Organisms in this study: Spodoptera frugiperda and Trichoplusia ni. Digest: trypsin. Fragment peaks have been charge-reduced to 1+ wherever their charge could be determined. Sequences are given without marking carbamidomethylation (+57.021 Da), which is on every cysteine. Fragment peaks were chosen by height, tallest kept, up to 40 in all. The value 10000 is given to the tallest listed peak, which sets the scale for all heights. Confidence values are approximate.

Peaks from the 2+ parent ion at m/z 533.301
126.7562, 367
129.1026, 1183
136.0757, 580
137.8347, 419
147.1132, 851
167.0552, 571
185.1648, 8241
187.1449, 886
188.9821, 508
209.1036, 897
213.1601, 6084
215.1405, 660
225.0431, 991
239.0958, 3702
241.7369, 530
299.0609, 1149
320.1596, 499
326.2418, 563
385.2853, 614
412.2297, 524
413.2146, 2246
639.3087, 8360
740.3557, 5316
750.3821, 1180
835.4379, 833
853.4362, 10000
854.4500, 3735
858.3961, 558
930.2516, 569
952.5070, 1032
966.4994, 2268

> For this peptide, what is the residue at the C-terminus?
Lysine, symbol K.

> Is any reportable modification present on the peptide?
None to report.

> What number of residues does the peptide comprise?
9 residues long.

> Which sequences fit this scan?
IVLTPEHEK
Posterior probability: 0.99
Competing matches: nothing close

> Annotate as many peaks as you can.
147.1132 y1 | 413.2146 y3 | 639.3087 y5 | 320.1596 y5(2+) | 740.3557 y6 | 853.4362 y7 | 952.5070 y8 | 213.1601 b2 | 326.2418 b3 | 129.1026 y1-18 | 835.4379 y7-18 | 185.1648 a2 | 187.1449 int. LT-28 | 215.1405 int. LT